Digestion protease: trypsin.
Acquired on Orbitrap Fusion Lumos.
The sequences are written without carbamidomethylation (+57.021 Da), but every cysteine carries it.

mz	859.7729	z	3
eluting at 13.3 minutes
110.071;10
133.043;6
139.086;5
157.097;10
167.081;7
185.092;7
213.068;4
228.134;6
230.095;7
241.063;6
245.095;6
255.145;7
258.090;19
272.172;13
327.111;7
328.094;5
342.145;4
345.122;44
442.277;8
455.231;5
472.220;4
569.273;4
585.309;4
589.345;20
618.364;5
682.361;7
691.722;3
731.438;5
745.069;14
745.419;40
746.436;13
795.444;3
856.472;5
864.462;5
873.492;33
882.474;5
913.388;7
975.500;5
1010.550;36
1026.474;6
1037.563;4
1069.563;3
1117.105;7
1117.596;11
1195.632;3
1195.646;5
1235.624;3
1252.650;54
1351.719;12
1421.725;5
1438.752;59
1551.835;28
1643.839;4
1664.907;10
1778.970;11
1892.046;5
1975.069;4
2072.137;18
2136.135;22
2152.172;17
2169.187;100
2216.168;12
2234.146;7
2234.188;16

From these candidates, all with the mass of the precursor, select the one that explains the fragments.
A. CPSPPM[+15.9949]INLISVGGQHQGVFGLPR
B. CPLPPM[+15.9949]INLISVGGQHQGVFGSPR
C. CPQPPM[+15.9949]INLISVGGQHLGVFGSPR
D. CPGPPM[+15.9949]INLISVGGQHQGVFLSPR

Option: A; peptide: CPSPPM[+15.9949]INLISVGGQHQGVFGLPR. Number of matched b and y ions: 19 for A, 4 for B, 2 for C and 2 for D.

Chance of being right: 99%
Ion assignments: y2 at 272.172 | y4 at 442.277 | y5 at 589.345 | y8 at 873.492 | y9 at 1010.550 | y11 at 1195.632 | y12 at 1252.650 | y13 at 1351.719 | y14 at 1438.752 | y15 at 1551.835 | y16 at 1664.907 | y17 at 1778.970 | y18 at 1892.046 | y20 at 2136.135 | y21(2+) at 1117.105 | y21(3+) at 745.069 | b2 at 258.090 | b3 at 345.122 | b8 at 913.388 | b9 at 1026.474 | y2-17 at 255.145 | y8-17 at 856.472 | y12-17 at 1235.624 | y14-17 at 1421.725 | y20-64 at 2072.137 | y21-64 at 2169.187 | y21-17 at 2216.168 | b3-18 at 327.111 | a1 at 133.043 | a2 at 230.095 | internal VG at 157.097 | internal PS-18 at 167.081 | internal PS at 185.092 | internal IN at 228.134 | internal PM[+15.9949] at 245.095 | internal PPM[+15.9949] at 342.145 | internal PPM[+15.9949]I at 455.231 | internal PM[+15.9949]IN at 472.220 | internal PPM[+15.9949]IN at 569.273 | internal PM[+15.9949]INL at 585.309 | internal PPM[+15.9949]INL at 682.361 | Imm-H at 110.071